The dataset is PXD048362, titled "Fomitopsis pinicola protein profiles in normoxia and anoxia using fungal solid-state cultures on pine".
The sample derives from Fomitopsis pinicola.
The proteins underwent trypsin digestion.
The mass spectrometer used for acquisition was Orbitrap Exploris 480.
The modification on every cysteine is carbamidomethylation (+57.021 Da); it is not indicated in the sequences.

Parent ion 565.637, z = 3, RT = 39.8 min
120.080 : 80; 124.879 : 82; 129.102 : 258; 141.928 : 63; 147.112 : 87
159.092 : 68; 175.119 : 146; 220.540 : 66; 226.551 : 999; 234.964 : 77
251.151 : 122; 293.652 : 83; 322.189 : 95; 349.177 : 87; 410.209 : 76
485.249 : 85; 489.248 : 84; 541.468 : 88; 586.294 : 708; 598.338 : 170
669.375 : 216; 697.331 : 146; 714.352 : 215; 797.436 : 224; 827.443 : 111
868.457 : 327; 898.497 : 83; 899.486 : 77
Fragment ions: y1 at 175.119, b2 at 251.151, y5(2+) at 293.652, b3 at 322.189, b4 at 485.249, y4 at 489.248, y5 at 586.294, b5 at 598.338, b6 at 669.375, y6-17 at 697.331, y6 at 714.352, b7 at 797.436, y7 at 827.443, b8 at 868.457
Call: LHAYLAQAIQPGQER
Assignment confidence: 99%
Formula: C75H119N23O22
Monoisotopic mass: 1693.8900 Da
Intensity explained: 55%
Backbone bonds with an ion: 11 of 14
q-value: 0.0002
Source protein: J domain-containing protein (FOMPIDRAFT_1163660, S8E3M0)
Precursor neutral mass: 1693.889 Da